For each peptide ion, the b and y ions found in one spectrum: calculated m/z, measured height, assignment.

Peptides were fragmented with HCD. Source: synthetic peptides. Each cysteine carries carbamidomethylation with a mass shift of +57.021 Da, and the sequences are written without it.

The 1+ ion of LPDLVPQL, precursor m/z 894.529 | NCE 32
(211.144,3) <b2>
(260.160,8) <y2>
(326.171,71) <b3>
(357.213,100) <y3>
(439.255,56) <b4>
(456.282,5) <y4>
(538.324,37) <b5>
(763.435,2) <b7>
(781.445,1) <y7>

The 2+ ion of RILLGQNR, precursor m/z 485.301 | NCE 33
(175.119,100) <y1>
(270.192,9) <b2>
(289.162,7) <y2>
(383.277,29) <b3>
(474.242,31) <y4>
(496.361,58) <b4>
(553.382,37) <b5>
(587.326,40) <y5>
(681.441,43) <b6>
(700.410,90) <y6>
(795.484,41) <b7>
(813.494,99) <y7>

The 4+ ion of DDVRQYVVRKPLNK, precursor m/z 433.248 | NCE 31
(147.113,37) <y1>
(231.061,29) <b2>
(236.150,6) <y4(2+)>
(243.619,3) <b4(2+)>
(261.156,18) <y2>
(307.648,3) <b5(2+)>
(318.547,3) <y8(3+)>
(372.901,5) <y9(3+)>
(374.240,3) <y3>
(378.248,2) <y6(2+)>
(427.782,52) <y7(2+)>
(467.621,45) <y11(3+)>
(471.293,11) <y4>
(477.316,47) <y8(2+)>
(486.231,8) <b4>
(490.612,2) <b12(3+)>
(500.644,100) <y12(3+)>
(538.986,37) <y13(3+)>
(558.848,16) <y9(2+)>
(614.289,11) <b5>
(622.877,5) <y10(2+)>
(630.346,5) <b10(2+)>
(735.415,8) <b12(2+)>
(777.353,6) <b6>

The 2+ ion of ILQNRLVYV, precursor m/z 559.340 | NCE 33
(118.086,11) <y1>
(227.175,15) <b2>
(281.150,57) <y2>
(313.193,11) <b5(2+)>
(355.234,3) <b3>
(369.735,6) <b6(2+)>
(419.269,2) <b7(2+)>
(625.378,27) <b5>
(649.403,3) <y5>
(738.462,33) <b6>
(763.446,26) <y6>
(837.531,86) <b7>
(891.505,100) <y7>
(1000.594,15) <b8>
(1004.589,33) <y8>

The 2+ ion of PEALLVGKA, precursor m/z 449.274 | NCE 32
(218.150,35) <y2>
(227.103,83) <b2>
(275.171,64) <y3>
(298.140,100) <b3>
(374.240,45) <y4>
(404.750,2) <b8(2+)>
(411.224,65) <b4>
(487.324,29) <y5>
(524.308,42) <b5>
(600.408,18) <y6>
(623.376,8) <b6>
(671.445,47) <y7>
(680.398,3) <b7>
(800.488,36) <y8>

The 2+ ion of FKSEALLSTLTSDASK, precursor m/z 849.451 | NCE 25
(147.113,7) <y1>
(234.145,13) <y2>
(276.171,64) <b2>
(305.182,16) <y3>
(363.203,10) <b3>
(420.209,6) <y4>
(492.245,14) <b4>
(507.241,12) <y5>
(563.282,22) <b5>
(596.335,2) <b11(2+)>
(608.289,23) <y6>
(676.366,45) <b6>
(721.373,15) <y7>
(732.883,2) <b14(2+)>
(775.917,23) <y15(2+)>
(776.399,11) <b15(2+)>
(789.451,62) <b7>
(822.420,31) <y8>
(876.483,17) <b8>
(909.452,100) <y9>
(977.530,7) <b9>
(1022.536,75) <y10>
(1090.614,9) <b10>
(1135.620,45) <y11>
(1191.662,6) <b11>
(1206.658,31) <y12>
(1278.694,2) <b12>
(1335.700,17) <y13>
(1393.721,6) <b13>
(1422.732,91) <y14>
(1464.758,6) <b14>
(1551.790,6) <b15>

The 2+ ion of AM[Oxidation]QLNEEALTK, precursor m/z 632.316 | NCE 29
(147.113,18) <y1>
(219.080,100) <b2>
(248.160,43) <y2>
(347.138,62) <b3>
(361.245,21) <y3>
(402.709,2) <y7(2+)>
(432.282,24) <y4>
(460.222,17) <b4>
(523.280,7) <y9(2+)>
(561.324,21) <y5>
(574.265,3) <b5>
(596.798,25) <y10(2+)>
(690.367,21) <y6>
(703.308,3) <b6>
(804.410,78) <y7>
(832.351,2) <b7>
(903.388,2) <b8>
(917.494,54) <y8>
(1016.472,2) <b9>
(1045.552,80) <y9>

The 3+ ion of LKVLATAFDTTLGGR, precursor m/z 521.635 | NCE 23
(175.119,1) <y1>
(201.627,6) <y4(2+)>
(232.140,9) <y2>
(242.186,16) <b2>
(252.150,10) <y5(2+)>
(289.162,100) <y3>
(302.674,10) <y6(2+)>
(341.255,7) <b3>
(349.234,5) <b7(2+)>
(360.188,3) <y7(2+)>
(402.246,81) <y4>
(422.768,7) <b8(2+)>
(433.722,14) <y8(2+)>
(454.339,12) <b4>
(469.241,3) <y9(2+)>
(480.282,13) <b9(2+)>
(503.294,54) <y5>
(519.764,2) <y10(2+)>
(525.376,13) <b5>
(530.805,13) <b10(2+)>
(555.283,4) <y11(2+)>
(581.329,5) <b11(2+)>
(604.341,53) <y6>
(626.424,15) <b6>
(637.871,1) <b12(2+)>
(697.461,44) <b7>
(719.368,58) <y7>
(844.529,11) <b8>
(866.437,18) <y8>
(937.474,4) <y9>
(959.556,19) <b9>
(1060.604,8) <b10>
(1161.651,10) <b11>

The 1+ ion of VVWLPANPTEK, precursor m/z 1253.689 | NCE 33
(199.144,5) <b2>
(276.155,4) <y2>
(377.203,2) <y3>
(385.223,37) <b3>
(474.256,38) <y4>
(498.307,13) <b4>
(588.299,15) <y5>
(659.336,3) <y6>
(756.389,100) <y7>
(780.440,4) <b7>
(869.473,16) <y8>
(1055.552,8) <y9>